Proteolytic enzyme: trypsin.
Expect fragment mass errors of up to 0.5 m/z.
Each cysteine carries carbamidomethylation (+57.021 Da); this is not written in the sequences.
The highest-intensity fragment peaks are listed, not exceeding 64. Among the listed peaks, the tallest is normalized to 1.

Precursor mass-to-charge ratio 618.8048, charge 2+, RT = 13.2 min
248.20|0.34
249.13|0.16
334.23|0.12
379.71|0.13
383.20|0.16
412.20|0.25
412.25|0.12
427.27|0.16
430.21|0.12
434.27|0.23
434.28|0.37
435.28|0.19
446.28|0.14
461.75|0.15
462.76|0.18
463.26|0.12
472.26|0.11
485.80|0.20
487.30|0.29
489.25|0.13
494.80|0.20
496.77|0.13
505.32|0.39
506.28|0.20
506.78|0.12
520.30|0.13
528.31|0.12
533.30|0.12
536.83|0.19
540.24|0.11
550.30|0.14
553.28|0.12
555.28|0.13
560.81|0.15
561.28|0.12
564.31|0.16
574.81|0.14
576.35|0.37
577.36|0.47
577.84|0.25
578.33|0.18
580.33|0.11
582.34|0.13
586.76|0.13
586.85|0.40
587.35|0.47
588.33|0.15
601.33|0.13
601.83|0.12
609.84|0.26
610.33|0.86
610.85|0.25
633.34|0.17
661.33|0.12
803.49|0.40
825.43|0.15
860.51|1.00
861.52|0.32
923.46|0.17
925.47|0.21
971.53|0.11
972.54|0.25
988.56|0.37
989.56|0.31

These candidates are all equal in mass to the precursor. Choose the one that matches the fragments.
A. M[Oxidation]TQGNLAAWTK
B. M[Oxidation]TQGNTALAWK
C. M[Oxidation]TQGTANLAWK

Final answer: A, M[Oxidation]TQGNLAAWTK.

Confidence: high
Annotation:
ion	m/z
y2	248.20
b2	249.13
y3	434.28
y4-H2O	487.30
y9++	494.80
y4	505.32
y5	576.35
precursor-H2O++	609.84
b6	661.33
y7	803.49
y8	860.51
y8 iso1	861.52
b9-H2O or y9-NH3	971.53
y9	988.56